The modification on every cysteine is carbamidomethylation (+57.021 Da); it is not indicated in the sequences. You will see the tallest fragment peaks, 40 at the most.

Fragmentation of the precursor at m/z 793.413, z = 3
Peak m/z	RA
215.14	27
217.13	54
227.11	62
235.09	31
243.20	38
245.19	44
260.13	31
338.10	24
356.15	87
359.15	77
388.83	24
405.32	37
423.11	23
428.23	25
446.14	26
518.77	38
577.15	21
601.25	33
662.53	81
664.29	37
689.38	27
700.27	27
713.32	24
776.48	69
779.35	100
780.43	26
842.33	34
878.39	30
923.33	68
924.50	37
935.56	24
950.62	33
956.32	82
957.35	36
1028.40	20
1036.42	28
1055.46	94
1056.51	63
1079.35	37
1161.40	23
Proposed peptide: AFHPIFENVPFNSVN(+0.98)SFAVLK, very high
PTMs: deamidation on N15; Intensity explained: 56%; From protein: Uncharacterized protein YfmG (yfmG, O34722); Position in protein: 412-432; Species: Bacillus subtilis; Stretches of unproven order: A1-H3, I5-F6, P10-F11, N12-S13, S16-A18, L20-K21
Peak identities: 779.35 y7, 1055.46 b9, 356.15 b3, 956.32 b8, 662.53 y12++, 359.15 y3, 1056.51 b9 isotope, 227.11 b4++, 664.29 y6, 1079.35 y10, 957.35 b8 isotope, 842.33 b7, 260.13 y2, 878.39 y8, 780.43 y7 isotope, 713.32 b6, 338.10 b3-H2O, 577.15 y5 or b10++

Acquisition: The sample derives from Bacillus subtilis subsp. subtilis NCIB 3610 = ATCC 6051 = DSM 10. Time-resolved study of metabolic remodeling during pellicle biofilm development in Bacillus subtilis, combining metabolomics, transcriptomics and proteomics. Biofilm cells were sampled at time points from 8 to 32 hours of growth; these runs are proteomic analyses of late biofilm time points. Sample details: strain: NCIB 3610; material: pellicle biofilm cells; time: 28 h. The sample was digested using trypsin. The spectra were recorded with HCD fragmentation. The fragment scans are low resolution (about ±0.5 m/z).